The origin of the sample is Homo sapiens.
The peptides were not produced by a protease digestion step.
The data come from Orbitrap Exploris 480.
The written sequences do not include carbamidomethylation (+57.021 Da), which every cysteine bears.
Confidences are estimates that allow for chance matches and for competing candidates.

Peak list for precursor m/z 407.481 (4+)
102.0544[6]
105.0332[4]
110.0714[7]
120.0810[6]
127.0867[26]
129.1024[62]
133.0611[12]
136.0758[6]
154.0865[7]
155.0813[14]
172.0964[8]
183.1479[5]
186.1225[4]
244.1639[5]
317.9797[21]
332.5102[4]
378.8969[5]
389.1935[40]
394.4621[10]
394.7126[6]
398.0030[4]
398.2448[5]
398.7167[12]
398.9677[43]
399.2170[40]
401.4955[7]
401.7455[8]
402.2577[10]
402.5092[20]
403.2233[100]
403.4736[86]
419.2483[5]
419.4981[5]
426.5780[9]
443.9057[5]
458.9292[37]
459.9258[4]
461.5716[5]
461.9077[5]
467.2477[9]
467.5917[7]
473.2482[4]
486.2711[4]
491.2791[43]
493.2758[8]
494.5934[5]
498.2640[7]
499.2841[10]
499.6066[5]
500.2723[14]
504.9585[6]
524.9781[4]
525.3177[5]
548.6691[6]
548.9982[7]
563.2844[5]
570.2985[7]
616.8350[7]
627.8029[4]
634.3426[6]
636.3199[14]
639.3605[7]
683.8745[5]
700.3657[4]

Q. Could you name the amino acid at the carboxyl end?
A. Asparagine, i.e. N.

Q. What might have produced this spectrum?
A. KVKFEERYKTGKN
Confidence: 99%

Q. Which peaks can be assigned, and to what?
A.
- 133.0611: y1
- 498.2640: y8++
- 332.5102: y8+++
- 636.3199: y10++
- 700.3657: y11++
- 467.2477: y11+++
- 500.2723: y12+++
- 683.8745: b11++
- 627.8029: y10-NH3++
- 403.2233: precursor-NH3++++
- 102.0544: immonium E
- 120.0810: immonium F
- 136.0758: immonium Y
- 403.4736: precursor-NH3++++ iso1

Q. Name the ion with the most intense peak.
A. The peak at m/z 403.2233 is precursor-NH3++++: the whole peptide after loss of ammonia.

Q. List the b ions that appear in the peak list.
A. b11.

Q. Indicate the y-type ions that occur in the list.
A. y1, y8, y10, y11 and y12.